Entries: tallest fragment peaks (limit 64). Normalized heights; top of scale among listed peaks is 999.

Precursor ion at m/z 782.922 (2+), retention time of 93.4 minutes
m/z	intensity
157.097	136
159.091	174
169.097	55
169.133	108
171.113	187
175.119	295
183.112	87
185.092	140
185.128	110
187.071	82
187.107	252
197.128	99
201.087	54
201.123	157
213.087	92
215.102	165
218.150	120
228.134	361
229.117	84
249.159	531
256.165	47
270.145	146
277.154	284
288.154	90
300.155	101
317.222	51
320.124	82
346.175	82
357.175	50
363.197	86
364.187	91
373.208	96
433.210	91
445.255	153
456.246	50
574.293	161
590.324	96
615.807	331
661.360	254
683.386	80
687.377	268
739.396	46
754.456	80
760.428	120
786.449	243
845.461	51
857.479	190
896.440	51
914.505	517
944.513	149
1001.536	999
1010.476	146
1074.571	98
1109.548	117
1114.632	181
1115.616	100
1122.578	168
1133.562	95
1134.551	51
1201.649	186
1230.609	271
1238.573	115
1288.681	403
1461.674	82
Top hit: LYSSLSGAVLEQAAR (99%)
Modified residues: none; Molecular formula: C68H113N19O23; Theoretical neutral mass: 1563.8257 Da; Matched intensity: 55%; Source protein: DNA mismatch repair protein MutS (mutS, Q5LWH0); Location: 537-551; Precursor neutral mass: 1563.829 Da; Order not fixed by the main ion series: L1-Y2, Q12-A14
Annotation:
157.097	136	?
159.091	174	?
169.097	55	?
169.133	108	?
171.113	187	internal AV
175.119	295	y1
183.112	87	internal SL-H2O
185.092	140	?
185.128	110	?
187.071	82	?
187.107	252	?
197.128	99	?
201.087	54	?
201.123	157	internal SL
213.087	92	?
215.102	165	?
218.150	120	?
228.134	361	internal GAV
229.117	84	?
249.159	531	a2
256.165	47	?
270.145	146	internal SSL-H2O
277.154	284	b2
288.154	90	internal SSL
300.155	101	?
317.222	51	?
320.124	82	?
346.175	82	b3-H2O
357.175	50	?
363.197	86	?
364.187	91	b3
373.208	96	?
433.210	91	b4-H2O
445.255	153	y4
456.246	50	?
574.293	161	y5
590.324	96	?
615.807	331	?
661.360	254	?
683.386	80	?
687.377	268	y6
739.396	46	?
754.456	80	?
760.428	120	?
786.449	243	y7
845.461	51	?
857.479	190	y8
896.440	51	?
914.505	517	y9
944.513	149	?
1001.536	999	y10
1010.476	146	?
1074.571	98	?
1109.548	117	?
1114.632	181	y11
1115.616	100	?
1122.578	168	?
1133.562	95	?
1134.551	51	?
1201.649	186	y12
1230.609	271	?
1238.573	115	?
1288.681	403	y13
1461.674	82	?
Likely co-fragmented peptide: GEMNSALAITEPGGGSDVANLSTR [z=3] - b2 187.071, y3 363.197, y5 590.324, y6 661.360, y7 760.428, y13 1230.609

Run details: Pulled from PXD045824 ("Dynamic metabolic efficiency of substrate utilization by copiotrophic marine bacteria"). Species listed for the study: Alteromonas macleodii and Ruegeria pomeroyi DSS-3. The sample: strain: DSS-3; material: cells; medium: acetate. Peptides were generated by digestion with trypsin. For these measurements the instrument was Orbitrap Fusion.